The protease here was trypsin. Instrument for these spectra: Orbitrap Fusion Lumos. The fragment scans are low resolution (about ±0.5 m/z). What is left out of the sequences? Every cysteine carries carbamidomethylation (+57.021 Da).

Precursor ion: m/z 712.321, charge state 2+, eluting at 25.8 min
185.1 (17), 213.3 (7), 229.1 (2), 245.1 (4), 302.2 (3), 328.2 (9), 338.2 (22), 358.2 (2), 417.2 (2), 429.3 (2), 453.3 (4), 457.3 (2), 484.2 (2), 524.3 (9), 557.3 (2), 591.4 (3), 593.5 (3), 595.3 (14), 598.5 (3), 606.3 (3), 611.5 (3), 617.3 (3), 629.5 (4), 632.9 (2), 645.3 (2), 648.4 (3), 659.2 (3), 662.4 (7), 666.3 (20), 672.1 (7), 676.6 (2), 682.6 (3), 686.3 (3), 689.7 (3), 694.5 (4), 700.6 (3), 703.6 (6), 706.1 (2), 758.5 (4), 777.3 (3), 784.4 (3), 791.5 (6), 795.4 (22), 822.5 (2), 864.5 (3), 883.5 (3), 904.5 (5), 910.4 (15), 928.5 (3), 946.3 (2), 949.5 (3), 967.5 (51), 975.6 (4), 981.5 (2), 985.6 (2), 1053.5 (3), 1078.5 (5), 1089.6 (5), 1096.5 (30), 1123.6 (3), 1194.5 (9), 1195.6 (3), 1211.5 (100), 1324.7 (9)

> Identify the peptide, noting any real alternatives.
VLDEGDEAAADYR - 99%

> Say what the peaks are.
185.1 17 a2
213.3 7 b2
229.1 2 unassigned
245.1 4 unassigned
302.2 3 unassigned
328.2 9 b3
338.2 22 y2
358.2 2 unassigned
417.2 2 unassigned
429.3 2 a4
453.3 4 y3
457.3 2 b4
484.2 2 y9^2
524.3 9 y4
557.3 2 unassigned
591.4 3 unassigned
593.5 3 unassigned
595.3 14 y5
598.5 3 unassigned
606.3 3 y11^2
611.5 3 unassigned
617.3 3 unassigned
629.5 4 unassigned
632.9 2 unassigned
645.3 2 unassigned
648.4 3 y6-18
659.2 3 unassigned
662.4 7 unassigned
666.3 20 y6
672.1 7 unassigned
676.6 2 unassigned
682.6 3 unassigned
686.3 3 unassigned
689.7 3 unassigned
694.5 4 unassigned
700.6 3 unassigned
703.6 6 unassigned
706.1 2 unassigned
758.5 4 b7
777.3 3 y7-18
784.4 3 unassigned
791.5 6 unassigned
795.4 22 y7
822.5 2 unassigned
864.5 3 unassigned
883.5 3 unassigned
904.5 5 unassigned
910.4 15 y8
928.5 3 unassigned
946.3 2 unassigned
949.5 3 y9-18
967.5 51 y9
975.6 4 unassigned
981.5 2 unassigned
985.6 2 unassigned
1053.5 3 unassigned
1078.5 5 y10-18
1089.6 5 unassigned
1096.5 30 y10
1123.6 3 unassigned
1194.5 9 y11-17
1195.6 3 y11-17+i
1211.5 100 y11
1324.7 9 y12

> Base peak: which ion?
m/z 1211.5 is y11: the last 11 residues (DEGDEAAADYR), charge 1+.

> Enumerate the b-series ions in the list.
b2, b3, b4 and b7.

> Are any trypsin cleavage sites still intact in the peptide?
Zero missed sites.